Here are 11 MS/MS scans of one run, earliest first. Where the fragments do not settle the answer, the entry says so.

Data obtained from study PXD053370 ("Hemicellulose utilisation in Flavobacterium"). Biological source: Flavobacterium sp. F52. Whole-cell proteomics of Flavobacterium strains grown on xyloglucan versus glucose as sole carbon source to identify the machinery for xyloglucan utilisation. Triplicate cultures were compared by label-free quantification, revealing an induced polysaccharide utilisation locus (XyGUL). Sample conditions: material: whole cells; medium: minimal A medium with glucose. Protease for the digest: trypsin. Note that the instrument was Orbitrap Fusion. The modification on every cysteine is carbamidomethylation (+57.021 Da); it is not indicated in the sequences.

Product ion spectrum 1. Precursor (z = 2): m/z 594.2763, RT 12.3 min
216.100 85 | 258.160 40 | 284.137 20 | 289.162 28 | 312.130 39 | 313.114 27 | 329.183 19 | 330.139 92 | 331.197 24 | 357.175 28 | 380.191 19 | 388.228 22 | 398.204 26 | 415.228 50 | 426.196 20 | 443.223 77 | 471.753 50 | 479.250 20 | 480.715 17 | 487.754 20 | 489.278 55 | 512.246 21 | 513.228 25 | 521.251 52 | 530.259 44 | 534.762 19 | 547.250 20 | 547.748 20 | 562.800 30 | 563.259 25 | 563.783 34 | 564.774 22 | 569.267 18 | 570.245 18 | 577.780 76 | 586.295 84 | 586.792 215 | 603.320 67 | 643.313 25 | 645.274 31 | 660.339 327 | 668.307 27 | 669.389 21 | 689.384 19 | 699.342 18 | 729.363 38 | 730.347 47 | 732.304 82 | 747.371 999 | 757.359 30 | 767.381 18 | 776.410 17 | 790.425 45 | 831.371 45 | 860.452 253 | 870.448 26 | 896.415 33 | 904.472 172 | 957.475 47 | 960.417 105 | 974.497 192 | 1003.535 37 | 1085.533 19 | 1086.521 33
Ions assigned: 645.274 -> y5, 732.304 -> y6 +S, 831.371 -> y7 +V, 960.417 -> y8 +E, 480.715 -> y8++, 357.175 -> b3 +NIE, 570.245 -> y4-H2O, 668.307 -> y6-CH4SO, 767.381 -> y7-CH4SO, 896.415 -> y8-CH4SO, 329.183 -> a3
Top candidate: NIEVSGEM[Oxidation]HR
How sure: good
Alternative assignments: none found
PTMs: oxidation on M8
Precursor mass error: -1.7 ppm
Cleavages seen: 4 of 9
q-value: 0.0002
Neutral mass: 1186.538 Da

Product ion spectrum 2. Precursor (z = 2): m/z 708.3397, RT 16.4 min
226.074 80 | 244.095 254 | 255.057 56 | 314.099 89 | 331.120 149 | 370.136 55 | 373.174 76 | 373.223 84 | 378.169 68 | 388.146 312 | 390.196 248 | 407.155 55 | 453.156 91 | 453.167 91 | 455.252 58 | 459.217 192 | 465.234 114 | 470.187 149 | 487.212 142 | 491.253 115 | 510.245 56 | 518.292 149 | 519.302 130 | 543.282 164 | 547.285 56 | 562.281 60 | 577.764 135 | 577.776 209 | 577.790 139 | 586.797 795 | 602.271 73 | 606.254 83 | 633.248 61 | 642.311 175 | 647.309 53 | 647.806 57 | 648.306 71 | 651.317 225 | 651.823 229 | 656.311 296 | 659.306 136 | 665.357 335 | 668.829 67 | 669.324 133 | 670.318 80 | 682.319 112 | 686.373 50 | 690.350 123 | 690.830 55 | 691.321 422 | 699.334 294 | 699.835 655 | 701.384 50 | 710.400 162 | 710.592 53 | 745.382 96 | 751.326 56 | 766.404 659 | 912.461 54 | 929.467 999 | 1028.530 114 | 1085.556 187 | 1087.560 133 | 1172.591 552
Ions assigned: 390.196 -> y3 +QDK, 518.292 -> y4 +K, 665.357 -> y5 +F, 766.404 -> y6 +T, 929.467 -> y7 +Y, 465.234 -> y7++, 1028.530 -> y8 +V, 1085.556 -> y9 +G, 543.282 -> y9++, 651.317 -> y11++ +DT, 331.120 -> b3 +NDT, 388.146 -> b4 +G, 487.212 -> b5 +V, 751.326 -> b7 +YT, 577.776 -> b10++ +FKQ, 373.174 -> y3-NH3, 642.311 -> y11-H2O++, 314.099 -> b3-NH3, 370.136 -> b4-H2O, 470.187 -> b5-NH3, 633.248 -> b6-NH3, 459.217 -> a5, 699.334 -> prec-H2O++, 651.823 -> y11++ iso1
Top candidate: NDTGVYTFKQDK
How sure: firm
Alternative assignments: none found
PTMs: none
Precursor mass error: -5.7 ppm
Cleavages seen: 9 of 11
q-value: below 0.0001
Neutral mass: 1414.665 Da

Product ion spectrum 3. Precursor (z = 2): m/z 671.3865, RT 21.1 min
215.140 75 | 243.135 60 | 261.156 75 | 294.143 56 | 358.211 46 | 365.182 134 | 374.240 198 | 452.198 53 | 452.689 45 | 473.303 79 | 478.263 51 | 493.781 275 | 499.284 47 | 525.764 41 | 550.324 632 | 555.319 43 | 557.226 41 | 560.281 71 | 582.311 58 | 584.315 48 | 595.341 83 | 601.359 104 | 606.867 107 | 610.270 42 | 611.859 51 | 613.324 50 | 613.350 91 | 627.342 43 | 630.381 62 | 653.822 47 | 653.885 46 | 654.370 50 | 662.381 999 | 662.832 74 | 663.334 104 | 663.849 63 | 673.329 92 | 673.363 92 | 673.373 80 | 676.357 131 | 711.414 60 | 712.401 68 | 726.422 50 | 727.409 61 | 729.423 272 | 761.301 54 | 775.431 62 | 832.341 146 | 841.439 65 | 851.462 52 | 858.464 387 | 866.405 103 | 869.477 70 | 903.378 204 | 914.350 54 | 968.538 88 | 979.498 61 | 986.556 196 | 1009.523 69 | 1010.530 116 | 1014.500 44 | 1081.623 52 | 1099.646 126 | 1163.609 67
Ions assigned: 261.156 -> y3 +GGK, 374.240 -> y4 +L, 473.303 -> y5 +V, 601.359 -> y6 +Q, 729.423 -> y7 +Q, 858.464 -> y8 +E, 986.556 -> y9 +K, 493.781 -> y9++, 1099.646 -> y10 +L, 550.324 -> y10++, 606.867 -> y11++ +I, 243.135 -> b2 +EI, 613.350 -> b5 +LKE, 869.477 -> b7 +QQ, 968.538 -> b8 +V, 1081.623 -> b9 +L, 712.401 -> y7-NH3, 841.439 -> y8-NH3, 595.341 -> b5-H2O, 851.462 -> b7-H2O, 215.140 -> a2, 662.381 -> prec-H2O++, 499.284 -> int(LKEQ)
Top candidate: EILKEQQVLGGK
How sure: firm
Alternative assignments: none found
PTMs: none
Precursor mass error: -5.9 ppm
Cleavages seen: 9 of 11
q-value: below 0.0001
Neutral mass: 1340.758 Da

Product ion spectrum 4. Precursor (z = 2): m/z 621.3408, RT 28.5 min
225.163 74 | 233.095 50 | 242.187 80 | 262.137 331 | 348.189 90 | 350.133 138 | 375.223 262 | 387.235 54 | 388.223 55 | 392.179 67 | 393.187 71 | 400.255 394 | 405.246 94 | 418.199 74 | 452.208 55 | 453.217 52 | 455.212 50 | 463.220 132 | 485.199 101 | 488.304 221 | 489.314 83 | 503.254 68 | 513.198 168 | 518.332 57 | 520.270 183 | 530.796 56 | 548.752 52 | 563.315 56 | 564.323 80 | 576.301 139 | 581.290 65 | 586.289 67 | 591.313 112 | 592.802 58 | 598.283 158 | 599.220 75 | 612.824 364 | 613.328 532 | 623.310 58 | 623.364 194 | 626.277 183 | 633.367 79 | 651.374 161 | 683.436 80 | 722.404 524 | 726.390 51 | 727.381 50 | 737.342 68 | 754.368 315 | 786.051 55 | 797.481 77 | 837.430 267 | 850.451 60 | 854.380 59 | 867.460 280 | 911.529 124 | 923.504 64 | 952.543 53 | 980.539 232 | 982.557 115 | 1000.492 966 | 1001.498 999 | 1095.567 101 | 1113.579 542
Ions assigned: 262.137 -> y2 +DK, 375.223 -> y3 +L, 488.304 -> y4 +L, 651.374 -> y5 +Y, 722.404 -> y6 +A, 837.430 -> y7 +D, 1000.492 -> y8 +Y, 1113.579 -> y9 +L, 242.187 -> b2 +KL, 405.246 -> b3 +Y, 520.270 -> b4 +D, 591.313 -> b5 +A, 754.368 -> b6 +Y, 867.460 -> b7 +L, 980.539 -> b8 +L, 1095.567 -> b9 +D, 633.367 -> y5-H2O, 225.163 -> b2-NH3, 387.235 -> b3-H2O, 388.223 -> b3-NH3, 503.254 -> b4-NH3, 737.342 -> b6-NH3, 563.315 -> a5, 952.543 -> a8, 612.824 -> prec-NH3++, 348.189 -> int(AYL), 350.133 -> int(YDA), 392.179 -> int(LYD), 463.220 -> int(LYDA), 513.198 -> int(YDAY), 613.328 -> prec-NH3++ iso1, 1001.498 -> y8 iso1
Top candidate: KLYDAYLLDK
How sure: firm
Alternative assignments: none found
PTMs: none
Precursor mass error: -2.6 ppm
Cleavages seen: 9 of 9
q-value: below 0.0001
Neutral mass: 1240.667 Da

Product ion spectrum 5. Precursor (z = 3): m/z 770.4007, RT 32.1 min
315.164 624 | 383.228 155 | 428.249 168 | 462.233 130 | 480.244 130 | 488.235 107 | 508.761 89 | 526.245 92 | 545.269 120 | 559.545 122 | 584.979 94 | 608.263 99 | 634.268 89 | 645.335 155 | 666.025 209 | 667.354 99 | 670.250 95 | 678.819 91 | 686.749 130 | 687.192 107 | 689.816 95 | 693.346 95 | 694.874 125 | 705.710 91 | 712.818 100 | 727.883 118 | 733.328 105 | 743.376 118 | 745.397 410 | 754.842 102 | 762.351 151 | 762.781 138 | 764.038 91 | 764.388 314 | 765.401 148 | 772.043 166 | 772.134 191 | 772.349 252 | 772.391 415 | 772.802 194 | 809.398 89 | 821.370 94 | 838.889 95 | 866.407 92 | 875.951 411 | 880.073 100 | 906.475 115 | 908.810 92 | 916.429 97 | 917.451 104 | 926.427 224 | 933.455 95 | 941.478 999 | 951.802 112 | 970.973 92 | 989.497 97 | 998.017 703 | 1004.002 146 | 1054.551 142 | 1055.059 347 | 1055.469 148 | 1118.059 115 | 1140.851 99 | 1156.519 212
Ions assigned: 645.335 -> y11++, 694.874 -> y12++ +V, 745.397 -> y13++ +T, 875.951 -> y15++ +NF, 941.478 -> y16++ +M, 998.017 -> y17++ +L, 1054.551 -> y18++ +L, 315.164 -> b3 +SNL, 428.249 -> b4 +L, 1004.002 -> b18++, 989.497 -> y17-NH3++, 838.889 -> b15-H2O++, 764.388 -> prec-H2O+++, 462.233 -> int(NFTV), 1055.059 -> y18++ iso1
Top candidate: SNLLMNFTVDKENSTVNVKR
How sure: good
Alternative assignments: none found
PTMs: none
Precursor mass error: -1.8 ppm
Cleavages seen: 8 of 19
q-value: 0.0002
Neutral mass: 2308.180 Da

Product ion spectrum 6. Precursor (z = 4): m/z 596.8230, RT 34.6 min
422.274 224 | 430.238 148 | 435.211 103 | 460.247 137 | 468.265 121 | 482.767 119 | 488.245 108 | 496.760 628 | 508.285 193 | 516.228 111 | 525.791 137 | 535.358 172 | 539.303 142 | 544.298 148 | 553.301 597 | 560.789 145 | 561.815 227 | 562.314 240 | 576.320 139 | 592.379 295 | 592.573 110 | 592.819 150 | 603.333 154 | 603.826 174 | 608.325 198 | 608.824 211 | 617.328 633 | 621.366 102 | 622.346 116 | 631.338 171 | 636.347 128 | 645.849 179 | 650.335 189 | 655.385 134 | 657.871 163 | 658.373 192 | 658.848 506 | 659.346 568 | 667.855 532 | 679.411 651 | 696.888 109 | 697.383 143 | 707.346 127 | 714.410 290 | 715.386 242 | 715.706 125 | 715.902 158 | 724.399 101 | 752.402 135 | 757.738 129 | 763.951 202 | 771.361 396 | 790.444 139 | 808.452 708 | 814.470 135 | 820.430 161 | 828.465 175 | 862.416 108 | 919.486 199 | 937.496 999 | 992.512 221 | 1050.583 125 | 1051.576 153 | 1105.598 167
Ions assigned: 422.274 -> y3 +FKK, 535.358 -> y4 +I, 592.379 -> y5 +G, 539.303 -> y9++, 757.738 -> y19+++, 508.285 -> b4, 621.366 -> b5 +L, 603.826 -> b10++, 592.573 -> prec-NH3++++, 592.819 -> prec-NH3++++ iso1
Top candidate: IKEHLQSELQTIEENGIFKK
How sure: good
Alternative assignments: none found
PTMs: none
Precursor mass error: -5.0 ppm
Cleavages seen: 8 of 19
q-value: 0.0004
Neutral mass: 2383.263 Da

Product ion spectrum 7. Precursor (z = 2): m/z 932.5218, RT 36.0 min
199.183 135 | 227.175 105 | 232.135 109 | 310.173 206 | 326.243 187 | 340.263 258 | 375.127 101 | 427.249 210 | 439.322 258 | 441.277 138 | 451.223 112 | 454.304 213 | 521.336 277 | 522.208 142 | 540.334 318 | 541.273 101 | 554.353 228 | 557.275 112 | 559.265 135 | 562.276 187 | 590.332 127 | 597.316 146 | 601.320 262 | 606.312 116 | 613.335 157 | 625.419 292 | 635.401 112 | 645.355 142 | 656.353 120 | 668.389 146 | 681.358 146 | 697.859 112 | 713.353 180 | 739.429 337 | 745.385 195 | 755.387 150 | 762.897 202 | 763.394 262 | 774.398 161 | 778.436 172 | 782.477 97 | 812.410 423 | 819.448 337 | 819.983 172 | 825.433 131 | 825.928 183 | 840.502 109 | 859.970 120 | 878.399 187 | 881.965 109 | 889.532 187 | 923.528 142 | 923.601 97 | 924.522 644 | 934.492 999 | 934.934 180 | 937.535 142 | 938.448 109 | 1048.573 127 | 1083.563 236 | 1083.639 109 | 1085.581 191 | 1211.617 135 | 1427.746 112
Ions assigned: 310.173 -> y2 +YK, 755.387 -> y6, 812.410 -> y7 +G, 1083.563 -> y10 +GIT, 1211.617 -> y11 +Q, 606.312 -> y11++, 713.353 -> y13++ +DV, 762.897 -> y14++ +V, 819.448 -> y15++ +L, 227.175 -> b2 +LI, 340.263 -> b3 +L, 439.322 -> b4 +V, 554.353 -> b5 +D, 597.316 -> y11-H2O++, 635.401 -> b6-H2O, 199.183 -> a2, 923.528 -> prec-H2O++, 326.243 -> int(ILV), 763.394 -> y14++ iso1
Top candidate: LILVDVQGITGSKTEYK
How sure: tentative
Alternative assignments: LILVDVQGLTGSKTEYK, tentative
Neutral mass: 1863.029 Da

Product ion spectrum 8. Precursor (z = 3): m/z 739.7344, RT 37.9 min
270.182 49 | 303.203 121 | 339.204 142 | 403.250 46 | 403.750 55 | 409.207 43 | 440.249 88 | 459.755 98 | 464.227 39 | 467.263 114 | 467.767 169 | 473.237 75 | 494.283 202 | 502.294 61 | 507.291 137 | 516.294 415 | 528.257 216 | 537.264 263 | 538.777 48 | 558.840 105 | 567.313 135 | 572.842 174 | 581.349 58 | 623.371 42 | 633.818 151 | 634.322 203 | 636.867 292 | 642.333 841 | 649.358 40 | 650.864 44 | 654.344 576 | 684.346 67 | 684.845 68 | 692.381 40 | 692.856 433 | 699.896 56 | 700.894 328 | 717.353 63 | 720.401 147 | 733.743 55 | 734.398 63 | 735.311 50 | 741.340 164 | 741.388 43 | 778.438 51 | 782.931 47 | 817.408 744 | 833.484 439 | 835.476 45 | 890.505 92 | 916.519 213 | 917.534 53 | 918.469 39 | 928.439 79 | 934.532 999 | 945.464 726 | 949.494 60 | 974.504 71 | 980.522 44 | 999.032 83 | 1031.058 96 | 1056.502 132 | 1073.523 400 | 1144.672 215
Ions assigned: 303.203 -> y3 +VGK, 567.313 -> y5 +YT, 654.344 -> y6 +S, 817.408 -> y7 +Y, 409.207 -> y7++, 945.464 -> y8 +Q, 473.237 -> y8++, 1073.523 -> y9 +Q, 537.264 -> y9++, 642.333 -> y11++ +PI, 692.856 -> y12++ +T, 974.504 -> y17++, 1031.058 -> y18++ +L, 270.182 -> b3 +GVL, 649.358 -> b6 +LEH, 720.401 -> b7 +A, 833.484 -> b8 +I, 934.532 -> b9 +T, 467.767 -> b9++, 516.294 -> b10++ +P, 1144.672 -> b11 +I, 572.842 -> b11++, 636.867 -> b12++ +Q, 700.894 -> b13++ +Q, 928.439 -> y8-NH3, 464.227 -> y8-H2O++, 1056.502 -> y9-NH3, 528.257 -> y9-H2O++, 633.818 -> y11-NH3++, 684.346 -> y12-NH3++, 916.519 -> b9-H2O, 507.291 -> b10-H2O++, 692.381 -> b13-NH3++, 949.494 -> b17-NH3++, 339.204 -> int(PIQ), 440.249 -> int(TPIQ), 467.263 -> int(PIQQ), 717.353 -> int(PIQQYS), 634.322 -> y11-NH3++ iso1, 684.845 -> y12-NH3++ iso1
Top candidate: GVLLEHAITPIQQYSYTVGK
How sure: firm
Alternative assignments: none found
PTMs: none
Precursor mass error: -1.2 ppm
Cleavages seen: 13 of 19
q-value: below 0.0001
Protein: NYN domain protein (BB050_00228, A0AAC9CYJ6)
Neutral mass: 2216.181 Da

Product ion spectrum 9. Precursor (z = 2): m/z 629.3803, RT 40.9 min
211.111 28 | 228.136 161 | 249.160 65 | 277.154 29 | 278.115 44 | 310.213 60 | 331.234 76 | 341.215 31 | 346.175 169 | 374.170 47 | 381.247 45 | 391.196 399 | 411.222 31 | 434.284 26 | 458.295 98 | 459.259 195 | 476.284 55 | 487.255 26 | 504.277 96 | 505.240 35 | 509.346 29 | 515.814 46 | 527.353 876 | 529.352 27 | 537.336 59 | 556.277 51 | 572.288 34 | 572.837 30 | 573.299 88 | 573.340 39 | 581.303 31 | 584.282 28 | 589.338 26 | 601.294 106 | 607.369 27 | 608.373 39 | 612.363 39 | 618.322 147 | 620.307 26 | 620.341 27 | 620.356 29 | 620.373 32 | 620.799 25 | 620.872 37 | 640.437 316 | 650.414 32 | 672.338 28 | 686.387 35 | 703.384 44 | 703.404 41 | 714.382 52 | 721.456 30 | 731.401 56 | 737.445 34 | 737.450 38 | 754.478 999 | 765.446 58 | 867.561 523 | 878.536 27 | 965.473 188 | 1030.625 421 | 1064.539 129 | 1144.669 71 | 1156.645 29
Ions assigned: 331.234 -> y3 +LAK, 527.353 -> y5 +PV, 640.437 -> y6 +I, 754.478 -> y7 +N, 867.561 -> y8 +L, 434.284 -> y8++, 1030.625 -> y9 +Y, 515.814 -> y9++, 1144.669 -> y10 +N, 572.837 -> y10++, 228.136 -> b2 +LN, 391.196 -> b3 +Y, 504.277 -> b4 +L, 618.322 -> b5 +N, 731.401 -> b6 +I, 737.450 -> y7-NH3, 374.170 -> b3-NH3, 487.255 -> b4-NH3, 601.294 -> b5-NH3, 714.382 -> b6-NH3, 476.284 -> a4, 620.373 -> prec-H2O++, 620.872 -> prec-NH3++, 249.160 -> int(YL-CO), 277.154 -> int(YL), 310.213 -> int(IPV), 341.215 -> int(LNI), 381.247 -> int(PVLA), 505.240 -> int(NYLN), 573.340 -> y10++ iso1
Top candidate: LNYLNIPVLAK
How sure: firm
Alternative assignments: none found
PTMs: none
Precursor mass error: -2.6 ppm
Cleavages seen: 7 of 10
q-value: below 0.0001
Neutral mass: 1256.746 Da

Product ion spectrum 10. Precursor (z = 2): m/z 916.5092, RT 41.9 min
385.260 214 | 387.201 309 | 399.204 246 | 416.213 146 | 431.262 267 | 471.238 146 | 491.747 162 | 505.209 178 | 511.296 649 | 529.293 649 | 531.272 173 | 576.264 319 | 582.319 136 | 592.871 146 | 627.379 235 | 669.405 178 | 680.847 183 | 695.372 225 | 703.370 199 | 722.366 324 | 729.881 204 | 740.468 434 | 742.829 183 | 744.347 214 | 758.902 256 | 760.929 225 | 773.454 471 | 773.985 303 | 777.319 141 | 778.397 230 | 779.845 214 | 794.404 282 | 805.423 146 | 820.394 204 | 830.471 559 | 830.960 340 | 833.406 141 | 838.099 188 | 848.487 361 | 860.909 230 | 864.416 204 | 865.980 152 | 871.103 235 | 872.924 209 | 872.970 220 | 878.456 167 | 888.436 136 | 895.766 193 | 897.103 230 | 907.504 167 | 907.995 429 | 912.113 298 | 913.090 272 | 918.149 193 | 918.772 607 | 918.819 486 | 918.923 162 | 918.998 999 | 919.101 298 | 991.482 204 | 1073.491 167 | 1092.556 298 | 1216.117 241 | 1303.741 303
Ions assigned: 385.260 -> y3 +IPR, 627.379 -> y5 +IE, 740.468 -> y6 +L, 1303.741 -> y11, 830.471 -> y14++ +DKL, 865.980 -> y15++ +A, 416.213 -> b4, 529.293 -> b5 +L, 878.456 -> b8 +TTF, 1092.556 -> b10 +DV, 511.296 -> b5-H2O, 907.504 -> prec-H2O++, 907.995 -> prec-NH3++
Top candidate: TADKLTTFDVLIEIPR
How sure: firm
Alternative assignments: none found
PTMs: none
Precursor mass error: -2.9 ppm
Cleavages seen: 8 of 15
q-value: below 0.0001
Protein: Inorganic pyrophosphatase (ppa, A0A444W3E8)
Neutral mass: 1831.004 Da

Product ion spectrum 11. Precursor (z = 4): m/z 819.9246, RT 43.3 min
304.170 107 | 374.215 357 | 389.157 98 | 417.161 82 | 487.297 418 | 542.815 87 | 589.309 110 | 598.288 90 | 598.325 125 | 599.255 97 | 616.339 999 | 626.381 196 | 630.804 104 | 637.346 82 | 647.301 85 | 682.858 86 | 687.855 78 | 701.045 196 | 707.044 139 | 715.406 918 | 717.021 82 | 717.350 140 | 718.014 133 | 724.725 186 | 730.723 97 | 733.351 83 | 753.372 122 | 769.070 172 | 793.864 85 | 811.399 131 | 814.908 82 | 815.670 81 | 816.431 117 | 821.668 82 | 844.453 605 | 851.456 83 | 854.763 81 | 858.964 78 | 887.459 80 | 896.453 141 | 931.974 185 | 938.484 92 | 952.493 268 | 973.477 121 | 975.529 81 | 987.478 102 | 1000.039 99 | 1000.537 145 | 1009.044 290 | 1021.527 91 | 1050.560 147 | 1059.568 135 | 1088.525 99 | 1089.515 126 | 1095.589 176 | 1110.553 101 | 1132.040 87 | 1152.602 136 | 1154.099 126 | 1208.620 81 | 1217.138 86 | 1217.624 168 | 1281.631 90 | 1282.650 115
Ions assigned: 374.215 -> y3 +AQR, 487.297 -> y4 +L, 616.339 -> y5 +E, 715.406 -> y6 +V, 844.453 -> y7 +E, 973.477 -> y8 +E, 1088.525 -> y9 +D, 630.804 -> y11++ +TA, 1000.039 -> y18++, 887.459 -> y23+++, 1021.527 -> b9, 952.493 -> b17++, 1009.044 -> b18++ +I, 1059.568 -> b19++ +T, 1152.602 -> b21++ +AD, 1217.138 -> b22++ +E, 1281.631 -> b23++ +E, 854.763 -> b23+++, 598.325 -> y5-H2O, 687.855 -> b12-NH3++, 1000.537 -> b18-NH3++, 1050.560 -> b19-H2O++, 1208.620 -> b22-NH3++, 815.670 -> prec-NH3++++, 417.161 -> int(TADE)
Top candidate: ETASLDKYLQEIGKVDLITADEEVELAQR
How sure: good
Alternative assignments: none found
PTMs: none
Precursor mass error: -2.4 ppm
Cleavages seen: 13 of 28
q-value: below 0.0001
Neutral mass: 3275.669 Da